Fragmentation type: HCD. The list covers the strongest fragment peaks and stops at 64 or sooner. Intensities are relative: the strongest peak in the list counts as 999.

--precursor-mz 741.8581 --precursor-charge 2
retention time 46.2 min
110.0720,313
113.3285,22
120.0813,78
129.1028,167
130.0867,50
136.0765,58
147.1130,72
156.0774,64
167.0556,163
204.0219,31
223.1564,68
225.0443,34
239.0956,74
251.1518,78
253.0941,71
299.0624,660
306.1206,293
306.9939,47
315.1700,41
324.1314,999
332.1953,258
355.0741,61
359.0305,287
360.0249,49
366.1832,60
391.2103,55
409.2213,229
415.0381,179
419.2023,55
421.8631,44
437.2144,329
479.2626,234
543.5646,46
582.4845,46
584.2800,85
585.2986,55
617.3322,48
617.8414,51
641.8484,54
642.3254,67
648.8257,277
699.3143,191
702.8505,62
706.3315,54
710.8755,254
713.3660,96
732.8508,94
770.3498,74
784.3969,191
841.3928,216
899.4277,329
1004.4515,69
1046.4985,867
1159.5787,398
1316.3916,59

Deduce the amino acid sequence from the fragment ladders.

In neutral form, the 2+ precursor at m/z 741.8581 has a mass of 1481.702 Da.

y ladder (C-terminus first), start = water + proton (19.018):
y1 147.1130: +128.0952 = K
y3 332.1953: +185.0823 = a gap consistent with A + N, or G + Q
y4 479.2626: +147.0673 = F
y5 642.3254: +163.0628 = Y
y6 713.3660: +71.0406 = A
y7 784.3969: +71.0309 = A
y8 899.4277: +115.0308 = D
y9 1046.4985: +147.0708 = F
y10 1159.5787: +113.0802 = L/I
From the final y ion to the whole peptide (MH+): 323.13 = a gap consistent with H + W

b series, N-terminal residue first, counted from a proton (1.007):
b? 324.1314: +323.1241 = a gap consistent with H + W
b? 437.2144: +113.0830 = L/I
b? 584.2800: +147.0656 = F
b? 699.3143: +115.0343 = D
b? 770.3498: +71.0355 = A
b? 841.3928: +71.0430 = A
b? 1004.4515: +163.0587 = Y

Putting the steps together: [323.1241 Da]LFDAAYF[185.0823 Da]K. This is not a full sequence. Each L may be isoleucine.

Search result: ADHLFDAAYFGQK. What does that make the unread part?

323.1241 Da is ADH, whose residues add up to 323.123.
185.0823 Da is GQ, whose residues add up to 185.080.
Total: 1481.694 Da calculated, 1481.702 Da from the precursor.

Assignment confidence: 0.99
Matched peaks:
ion	m/z
b3	324.1314
y9	1046.4985
y10	1159.5787
b4	437.2144
y8	899.4277
imm H	110.0720
b3-H2O	306.1206
y11^2	648.8257
y3	332.1953
y4	479.2626
a4	409.2213
b8	841.3928
y7	784.3969
b6	699.3143
y1-H2O	129.1028
y6	713.3660
prec-H2O^2	732.8508
b5	584.2800
internal-HL	251.1518
imm F	120.0813
b7	770.3498
y1	147.1130
internal-DH	253.0941
b9	1004.4515
internal-HL-CO	223.1564
y5	642.3254
imm Y	136.0765
b4-H2O	419.2023
y12^2	706.3315
y1-NH3	130.0867
y3-NH3	315.1700